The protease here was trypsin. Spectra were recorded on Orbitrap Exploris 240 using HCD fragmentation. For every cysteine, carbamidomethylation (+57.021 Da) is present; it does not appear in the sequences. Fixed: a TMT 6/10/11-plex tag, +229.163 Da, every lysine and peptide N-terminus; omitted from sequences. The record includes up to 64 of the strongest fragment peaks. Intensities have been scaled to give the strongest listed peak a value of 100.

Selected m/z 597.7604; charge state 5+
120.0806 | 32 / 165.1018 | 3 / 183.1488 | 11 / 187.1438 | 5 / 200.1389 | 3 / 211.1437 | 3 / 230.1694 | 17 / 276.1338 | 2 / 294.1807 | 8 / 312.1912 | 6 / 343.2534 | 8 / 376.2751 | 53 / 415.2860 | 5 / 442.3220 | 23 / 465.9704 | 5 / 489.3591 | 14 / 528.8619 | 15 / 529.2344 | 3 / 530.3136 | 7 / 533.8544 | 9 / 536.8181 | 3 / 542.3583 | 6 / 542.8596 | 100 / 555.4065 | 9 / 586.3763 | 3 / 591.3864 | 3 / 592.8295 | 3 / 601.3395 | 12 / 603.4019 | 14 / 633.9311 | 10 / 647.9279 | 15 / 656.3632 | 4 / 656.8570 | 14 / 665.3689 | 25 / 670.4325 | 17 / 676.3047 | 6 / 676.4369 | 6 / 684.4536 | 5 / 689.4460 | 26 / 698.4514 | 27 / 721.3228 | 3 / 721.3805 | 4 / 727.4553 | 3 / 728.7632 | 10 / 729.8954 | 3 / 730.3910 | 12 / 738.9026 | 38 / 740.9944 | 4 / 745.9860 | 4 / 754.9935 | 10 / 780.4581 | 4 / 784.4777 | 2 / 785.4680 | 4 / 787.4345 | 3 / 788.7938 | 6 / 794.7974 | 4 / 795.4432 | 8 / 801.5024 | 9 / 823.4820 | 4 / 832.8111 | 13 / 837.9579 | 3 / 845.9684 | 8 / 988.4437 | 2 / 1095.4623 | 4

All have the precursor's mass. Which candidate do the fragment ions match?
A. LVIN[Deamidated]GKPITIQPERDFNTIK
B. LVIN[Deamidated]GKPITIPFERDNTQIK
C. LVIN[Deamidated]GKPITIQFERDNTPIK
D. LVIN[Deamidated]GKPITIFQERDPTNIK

It's D: LVIN[Deamidated]GKPITIFQERDPTNIK. Matched ions (b and y): 16 for A, 16 for B, 20 for C and 23 for D.

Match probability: 99%
Ion assignments:
immonium F: 120.0806
internal PI-CO: 183.1488
internal PI: 211.1437
cleaved tag: 230.1694
internal FQ: 276.1338
internal PIT-H2O: 294.1807
internal PIT: 312.1912
b1: 343.2534
y1: 376.2751
internal GK: 415.2860
b2: 442.3220
y2: 489.3591
internal QERD: 529.2344
internal N[Deamidated]GK: 530.3136
b6-H2O²⁺: 533.8544
y7²⁺: 536.8181
b6²⁺: 542.8596
b3: 555.4065
y3-NH3: 586.3763
b7²⁺: 591.3864
y8-NH3²⁺: 592.8295
y8²⁺: 601.3395
y3: 603.4019
b8²⁺: 647.9279
y9-H2O²⁺: 656.3632
y9-NH3²⁺: 656.8570
y9²⁺: 665.3689
b4: 670.4325
b9-H2O²⁺: 689.4460
b9²⁺: 698.4514
b5: 727.4553
b15³⁺: 728.7632
y10-H2O²⁺: 729.8954
y10-NH3²⁺: 730.3910
y10²⁺: 738.9026
b10-H2O²⁺: 745.9860
b10²⁺: 754.9935
y5-NH3: 784.4777
b17³⁺: 794.7974
y11²⁺: 795.4432
y5: 801.5024
b18³⁺: 832.8111
y12²⁺: 845.9684